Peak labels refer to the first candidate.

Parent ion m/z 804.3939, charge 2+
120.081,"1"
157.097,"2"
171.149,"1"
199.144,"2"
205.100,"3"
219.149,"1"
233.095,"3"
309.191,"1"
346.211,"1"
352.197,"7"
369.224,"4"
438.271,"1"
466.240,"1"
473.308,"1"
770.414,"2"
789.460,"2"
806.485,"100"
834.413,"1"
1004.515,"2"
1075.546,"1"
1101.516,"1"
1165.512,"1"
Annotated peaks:
mz,ion
473.308,y(4)
1004.515,y(9)
1075.546,y(10) +A
233.095,b(2) +TM
205.100,a(2)
Best match: TMASAAAGSNSWVQVK [90%]
Modifications: none
Formula: C68H110N20O23S
Calculated monoisotopic mass: 1606.7773 Da
Matched intensity: 6%
Cleavages seen: 4 of 15
Measured neutral mass: 1606.773 Da
Order not fixed by the main ion series: T1-M2, A3-A6, G8-W12, V13-K16

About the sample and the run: Proteolytic enzyme: trypsin. The peptide ions were fragmented by HCD; the mass spectrometer was Q Exactive HF.